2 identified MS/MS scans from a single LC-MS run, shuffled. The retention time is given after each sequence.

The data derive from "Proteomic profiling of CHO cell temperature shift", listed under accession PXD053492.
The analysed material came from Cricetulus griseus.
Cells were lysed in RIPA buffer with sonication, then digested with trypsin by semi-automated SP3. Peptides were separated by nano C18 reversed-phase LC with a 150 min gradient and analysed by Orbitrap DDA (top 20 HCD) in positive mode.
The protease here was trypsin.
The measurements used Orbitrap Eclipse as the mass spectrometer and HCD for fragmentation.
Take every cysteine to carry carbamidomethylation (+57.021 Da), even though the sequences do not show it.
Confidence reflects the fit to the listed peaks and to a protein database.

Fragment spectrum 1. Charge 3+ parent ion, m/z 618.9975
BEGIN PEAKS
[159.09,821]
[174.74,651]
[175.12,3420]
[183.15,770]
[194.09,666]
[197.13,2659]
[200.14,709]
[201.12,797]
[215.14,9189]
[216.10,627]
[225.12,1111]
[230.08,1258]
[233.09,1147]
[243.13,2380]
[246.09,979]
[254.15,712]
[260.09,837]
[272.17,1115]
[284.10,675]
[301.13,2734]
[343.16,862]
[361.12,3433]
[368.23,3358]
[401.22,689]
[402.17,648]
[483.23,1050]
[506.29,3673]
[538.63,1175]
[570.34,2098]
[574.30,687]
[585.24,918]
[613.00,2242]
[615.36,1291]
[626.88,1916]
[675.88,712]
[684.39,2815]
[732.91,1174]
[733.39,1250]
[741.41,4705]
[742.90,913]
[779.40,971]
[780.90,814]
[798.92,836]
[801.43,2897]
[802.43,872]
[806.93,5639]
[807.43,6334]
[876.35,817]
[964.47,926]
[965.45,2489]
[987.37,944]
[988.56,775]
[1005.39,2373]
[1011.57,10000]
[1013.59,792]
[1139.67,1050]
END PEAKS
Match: ELMNDIKPIWQRPSK
P(correct): 99%
Fragment assignments: 1011.57: y8, 215.14: a2, 807.43: y13 2+ isotope, 806.93: y13 2+, 741.41: y12 2+, 506.29: y8 2+, 361.12: int. MND, 801.43: y6, 684.39: y11 2+, 243.13: b2, 613.00: precursor-H2O 3+, 570.34: y9 2+, 626.88: y10 2+, 615.36: y5, 230.08: int. ND, 732.91: y12-NH3 2+, 225.12: b2-H2O, 1139.67: y9, 246.09: int. MN, 585.24: b5-H2O, 802.43: b13-H2O 2+, 343.16: int. NDI, 159.09: immonium W, 675.88: y11-NH3 2+, 401.22: y6 2+
Recorded at 70.2 min

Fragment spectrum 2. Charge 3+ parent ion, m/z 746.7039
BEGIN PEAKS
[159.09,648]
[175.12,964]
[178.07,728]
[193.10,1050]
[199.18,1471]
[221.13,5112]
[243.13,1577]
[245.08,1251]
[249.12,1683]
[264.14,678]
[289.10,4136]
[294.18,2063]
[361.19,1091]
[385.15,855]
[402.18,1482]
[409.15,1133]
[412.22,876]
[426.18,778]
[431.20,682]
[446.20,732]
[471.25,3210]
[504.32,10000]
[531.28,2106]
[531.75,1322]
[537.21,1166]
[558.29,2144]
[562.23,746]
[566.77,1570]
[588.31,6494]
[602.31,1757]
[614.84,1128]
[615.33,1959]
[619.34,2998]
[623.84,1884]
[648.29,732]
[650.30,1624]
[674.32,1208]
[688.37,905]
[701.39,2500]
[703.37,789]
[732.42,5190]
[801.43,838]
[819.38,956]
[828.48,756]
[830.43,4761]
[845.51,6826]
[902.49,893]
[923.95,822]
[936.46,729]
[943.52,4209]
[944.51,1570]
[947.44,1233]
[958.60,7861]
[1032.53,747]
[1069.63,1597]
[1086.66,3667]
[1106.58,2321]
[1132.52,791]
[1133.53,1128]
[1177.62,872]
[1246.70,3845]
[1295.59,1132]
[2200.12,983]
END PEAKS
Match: DELKDAFQNAYLELGGLGER
P(correct): 99%
Fragment assignments: 588.31: y6, 830.43: y8, 943.52: y9, 701.39: y7, 1106.58: y10, 566.77: b10 2+, 245.08: b2, 947.44: b8, 1295.59: b11, 361.19: y3, 175.12: y1, 819.38: b7, 1177.62: y11, 1132.52: b10, 648.29: b11 2+
Recorded at 121.2 min